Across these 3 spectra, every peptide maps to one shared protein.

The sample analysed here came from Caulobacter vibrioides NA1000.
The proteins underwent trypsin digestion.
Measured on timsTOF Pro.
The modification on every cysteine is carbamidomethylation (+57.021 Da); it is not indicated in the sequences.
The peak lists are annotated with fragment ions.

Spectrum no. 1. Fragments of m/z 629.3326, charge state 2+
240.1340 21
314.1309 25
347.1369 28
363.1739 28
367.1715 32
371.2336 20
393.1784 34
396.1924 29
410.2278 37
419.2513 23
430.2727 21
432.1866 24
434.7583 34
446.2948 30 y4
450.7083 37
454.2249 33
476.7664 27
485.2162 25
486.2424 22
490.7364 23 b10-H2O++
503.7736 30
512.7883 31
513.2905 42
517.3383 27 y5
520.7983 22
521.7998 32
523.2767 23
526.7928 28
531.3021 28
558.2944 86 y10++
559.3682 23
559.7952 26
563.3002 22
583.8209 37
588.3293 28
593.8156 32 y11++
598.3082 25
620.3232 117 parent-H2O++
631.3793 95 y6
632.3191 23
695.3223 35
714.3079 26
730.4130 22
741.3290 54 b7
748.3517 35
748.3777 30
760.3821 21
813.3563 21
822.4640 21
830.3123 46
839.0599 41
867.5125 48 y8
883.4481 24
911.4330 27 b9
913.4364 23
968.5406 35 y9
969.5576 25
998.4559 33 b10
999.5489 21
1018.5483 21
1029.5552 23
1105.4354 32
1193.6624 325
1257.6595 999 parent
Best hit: AAM[Oxidation]THVNAVSIK
Estimated confidence: 99%
Not ruled out: none

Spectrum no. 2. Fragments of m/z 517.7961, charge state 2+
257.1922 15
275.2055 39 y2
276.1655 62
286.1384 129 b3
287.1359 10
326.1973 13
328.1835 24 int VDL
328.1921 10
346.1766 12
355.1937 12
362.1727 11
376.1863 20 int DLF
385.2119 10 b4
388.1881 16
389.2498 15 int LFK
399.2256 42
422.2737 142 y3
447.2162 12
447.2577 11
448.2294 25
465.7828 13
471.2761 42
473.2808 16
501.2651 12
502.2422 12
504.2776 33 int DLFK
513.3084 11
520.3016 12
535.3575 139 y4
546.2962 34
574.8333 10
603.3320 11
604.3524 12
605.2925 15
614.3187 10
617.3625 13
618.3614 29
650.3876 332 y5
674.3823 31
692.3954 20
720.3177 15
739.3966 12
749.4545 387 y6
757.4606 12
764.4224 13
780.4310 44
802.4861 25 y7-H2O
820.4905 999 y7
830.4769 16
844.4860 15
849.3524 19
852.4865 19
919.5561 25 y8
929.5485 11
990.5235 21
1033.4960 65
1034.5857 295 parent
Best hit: DVAVDLFKK
Estimated confidence: 99%
Not ruled out: none

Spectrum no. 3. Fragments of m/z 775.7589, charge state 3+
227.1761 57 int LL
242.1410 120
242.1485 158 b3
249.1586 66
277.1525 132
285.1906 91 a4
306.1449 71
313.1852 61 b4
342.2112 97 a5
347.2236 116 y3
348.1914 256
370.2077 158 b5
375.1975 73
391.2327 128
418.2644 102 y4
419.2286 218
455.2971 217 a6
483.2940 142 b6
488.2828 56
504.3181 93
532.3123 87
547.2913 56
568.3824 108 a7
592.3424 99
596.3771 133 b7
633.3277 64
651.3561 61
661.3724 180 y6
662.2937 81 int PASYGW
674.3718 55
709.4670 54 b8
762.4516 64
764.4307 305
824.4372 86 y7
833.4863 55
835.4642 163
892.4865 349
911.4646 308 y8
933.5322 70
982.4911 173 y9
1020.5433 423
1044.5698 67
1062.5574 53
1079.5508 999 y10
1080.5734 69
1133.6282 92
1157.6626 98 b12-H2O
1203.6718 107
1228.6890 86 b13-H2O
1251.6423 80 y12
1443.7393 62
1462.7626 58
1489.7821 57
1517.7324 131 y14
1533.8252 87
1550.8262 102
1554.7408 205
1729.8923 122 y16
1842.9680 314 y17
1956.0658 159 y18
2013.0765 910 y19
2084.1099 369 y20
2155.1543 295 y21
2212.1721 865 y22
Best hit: LGAAGLLIVHETAPASYGWATVK
Estimated confidence: 99%
Not ruled out: none
Likely interfering peptide: IYAALQGAYLLEAR, charge 2, m/z 776.43; its peaks: b2 277.1525, b3 348.1914, y3 375.1975, b4 419.2286, y4 488.2828, b5 532.3123, y6 764.4307, y7 835.4642, y8 892.4865, y9 1020.5433, y10 1133.6282

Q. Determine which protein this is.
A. M28-family zinc peptidase (CCNA_03205, A0A0H3CE84).

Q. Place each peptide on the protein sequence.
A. AAMTHVNAVSIK (119-130), LGAAGLLIVHETAPASYGWATVK (198-220), DVAVDLFKK (249-257).

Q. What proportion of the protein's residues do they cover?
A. The peptides cover 44 of the 550 residues, i.e. 8%.